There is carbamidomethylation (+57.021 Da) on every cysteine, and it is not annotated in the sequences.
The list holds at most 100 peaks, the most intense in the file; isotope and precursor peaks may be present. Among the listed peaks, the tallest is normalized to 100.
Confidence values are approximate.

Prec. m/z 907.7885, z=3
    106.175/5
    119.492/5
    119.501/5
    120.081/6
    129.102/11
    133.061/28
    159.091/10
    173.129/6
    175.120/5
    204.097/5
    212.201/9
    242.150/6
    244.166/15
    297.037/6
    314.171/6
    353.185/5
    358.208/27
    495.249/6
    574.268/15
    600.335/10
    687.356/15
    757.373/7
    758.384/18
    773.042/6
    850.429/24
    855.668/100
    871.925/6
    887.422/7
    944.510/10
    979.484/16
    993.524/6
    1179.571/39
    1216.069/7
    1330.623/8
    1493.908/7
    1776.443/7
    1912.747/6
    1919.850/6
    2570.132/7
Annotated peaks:
- y2 +PK, 244.166
- y3 +N, 358.208
- y5 +LE, 600.335
- y7 +YS, 850.429
- y8 +E, 979.484
- y10 +SL, 1179.571
- b5, 574.268
- b6 +L, 687.356
- b7 +A, 758.384
- b8 +E, 887.422
- b12, 1330.623
- y1-18, 129.102
- internal LAE, 314.171
Call: KCDAVLAELQSDLVSLEYSLENPK (90%)
Mods: only the fixed ones
Precursor mass error: -5.2 ppm
Bonds covered: 11 of 23
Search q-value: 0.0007
Protein: Kinesin-like protein (Tb10.61.1750, Q388B7)
Residues: 179-202
Protein's organism: Trypanosoma brucei
Order not shown by the fragments: K1-V5, L9-D12, L13-V14, S15-L16, Y18-S19, L20-E21, P23-K24

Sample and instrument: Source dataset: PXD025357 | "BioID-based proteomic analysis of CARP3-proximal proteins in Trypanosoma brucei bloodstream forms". Species: Trypanosoma brucei. Sample conditions: material: cells; time: bloodstream form. Proteolysis was carried out with trypsin. What were the spectra measured on? Q Exactive. Fragment peaks have been charge-reduced to 1+ wherever their charge could be determined.